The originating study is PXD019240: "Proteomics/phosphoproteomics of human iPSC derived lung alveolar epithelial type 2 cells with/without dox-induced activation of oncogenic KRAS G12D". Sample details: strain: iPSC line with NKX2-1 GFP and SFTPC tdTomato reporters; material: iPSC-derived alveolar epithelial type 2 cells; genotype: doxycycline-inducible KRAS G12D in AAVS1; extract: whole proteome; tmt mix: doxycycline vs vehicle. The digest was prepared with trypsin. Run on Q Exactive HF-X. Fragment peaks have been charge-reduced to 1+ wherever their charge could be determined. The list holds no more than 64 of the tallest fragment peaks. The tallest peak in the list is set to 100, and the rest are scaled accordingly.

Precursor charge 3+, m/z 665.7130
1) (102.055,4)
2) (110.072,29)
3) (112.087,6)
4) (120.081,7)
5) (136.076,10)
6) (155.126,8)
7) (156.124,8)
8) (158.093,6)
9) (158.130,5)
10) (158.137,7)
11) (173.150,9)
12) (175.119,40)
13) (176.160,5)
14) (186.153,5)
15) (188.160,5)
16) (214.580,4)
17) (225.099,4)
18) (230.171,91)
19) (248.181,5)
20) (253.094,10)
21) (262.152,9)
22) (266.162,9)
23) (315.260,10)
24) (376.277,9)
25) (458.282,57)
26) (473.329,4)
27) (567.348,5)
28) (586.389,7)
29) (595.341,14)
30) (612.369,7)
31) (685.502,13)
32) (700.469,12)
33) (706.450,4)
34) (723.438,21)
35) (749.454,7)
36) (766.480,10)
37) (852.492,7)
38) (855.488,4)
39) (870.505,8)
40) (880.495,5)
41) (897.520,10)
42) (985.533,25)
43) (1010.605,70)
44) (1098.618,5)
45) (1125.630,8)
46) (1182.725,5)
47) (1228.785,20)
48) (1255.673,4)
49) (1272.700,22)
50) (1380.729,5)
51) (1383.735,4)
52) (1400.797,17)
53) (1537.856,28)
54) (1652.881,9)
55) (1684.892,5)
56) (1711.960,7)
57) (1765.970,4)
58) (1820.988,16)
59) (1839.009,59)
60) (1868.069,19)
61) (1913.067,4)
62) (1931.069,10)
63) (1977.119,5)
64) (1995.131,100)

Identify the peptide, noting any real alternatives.
LDHK[TMT6plex]FDLMYAK[TMT6plex]R (near certain)

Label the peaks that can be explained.
* 175.12 = y1
* 766.48 = y4
* 897.52 = y5
* 1010.61 = y6
* 1125.63 = y7
* 1272.70 = y8
* 723.44 = b4
* 870.51 = b5
* 985.53 = b6
* 1098.62 = b7
* 158.09 = y1-NH3
* 586.39 = y3-NH3
* 749.45 = y4-NH3
* 880.50 = y5-NH3
* 1255.67 = y8-NH3
* 852.49 = b5-H2O
* 1995.13 = p
* 110.07 = immonium H
* 112.09 = immonium R-NH3
* 120.08 = immonium F
* 136.08 = immonium Y
* 230.17 = whole tag